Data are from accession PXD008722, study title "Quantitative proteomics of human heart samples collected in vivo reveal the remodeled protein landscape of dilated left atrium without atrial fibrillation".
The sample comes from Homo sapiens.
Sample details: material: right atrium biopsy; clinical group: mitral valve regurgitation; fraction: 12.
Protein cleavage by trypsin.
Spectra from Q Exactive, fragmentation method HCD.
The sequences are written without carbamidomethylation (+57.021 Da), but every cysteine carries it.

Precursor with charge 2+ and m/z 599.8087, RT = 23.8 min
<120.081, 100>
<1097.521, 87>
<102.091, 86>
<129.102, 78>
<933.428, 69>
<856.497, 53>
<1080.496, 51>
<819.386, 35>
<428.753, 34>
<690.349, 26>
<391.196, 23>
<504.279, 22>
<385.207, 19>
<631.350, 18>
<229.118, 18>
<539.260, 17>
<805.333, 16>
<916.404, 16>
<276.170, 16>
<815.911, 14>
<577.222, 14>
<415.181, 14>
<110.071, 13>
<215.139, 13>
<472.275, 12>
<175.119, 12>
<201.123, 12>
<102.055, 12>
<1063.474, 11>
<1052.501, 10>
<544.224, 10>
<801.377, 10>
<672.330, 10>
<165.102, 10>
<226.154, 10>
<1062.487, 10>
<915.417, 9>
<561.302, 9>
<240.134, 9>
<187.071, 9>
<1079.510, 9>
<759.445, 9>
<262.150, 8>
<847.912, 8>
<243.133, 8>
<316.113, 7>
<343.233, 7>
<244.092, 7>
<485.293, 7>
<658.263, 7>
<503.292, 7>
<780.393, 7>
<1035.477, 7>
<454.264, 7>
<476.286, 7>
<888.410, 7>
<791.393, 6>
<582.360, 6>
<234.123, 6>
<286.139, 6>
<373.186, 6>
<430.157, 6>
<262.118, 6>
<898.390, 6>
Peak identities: 276.170 = b_2+ +KF, 1052.501 = b_9+, 129.102 = y_1-H2O+, 888.410 = b_8-NH3+, 1035.477 = b_9-NH3+, 102.055 = imm. E, 120.081 = imm. F
Putative peptide: KFADSLNEFK
ID confidence: low, 55%
Next best: KFADSLENFK, very low, 5%; none of these, low, 40%
These differ by one swap of neighbours.